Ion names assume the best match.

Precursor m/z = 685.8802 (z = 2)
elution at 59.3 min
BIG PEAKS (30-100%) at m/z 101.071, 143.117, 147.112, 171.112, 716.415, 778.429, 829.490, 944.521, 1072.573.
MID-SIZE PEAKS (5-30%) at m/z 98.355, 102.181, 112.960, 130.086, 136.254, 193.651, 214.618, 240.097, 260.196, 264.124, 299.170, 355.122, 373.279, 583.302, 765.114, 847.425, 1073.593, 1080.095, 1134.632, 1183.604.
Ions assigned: 944.52 = y8+; 143.12 = a2+; 716.42 = y6+; 101.07 = imm(Q); 829.49 = y7+; 147.11 = y1+; 171.11 = b2+; 1072.57 = y9+; 1183.60 = y10-NH3+; 299.17 = b3+; 260.20 = y2+; 373.28 = y3+; 130.09 = y1-NH3+
Proposed peptide: AVQQDIEDVIIK, 99%
Modifications: none | Formula: C60H103N15O21 | Error: +0.4 ppm | Intensity explained: 72% | Order not fixed by the main ion series: A1-V2, E7-V9

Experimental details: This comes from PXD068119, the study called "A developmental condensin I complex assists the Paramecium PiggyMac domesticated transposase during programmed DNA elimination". The sample is from Paramecium tetraurelia. Proteolytic enzyme: trypsin. The instrument used was timsTOF Pro 2.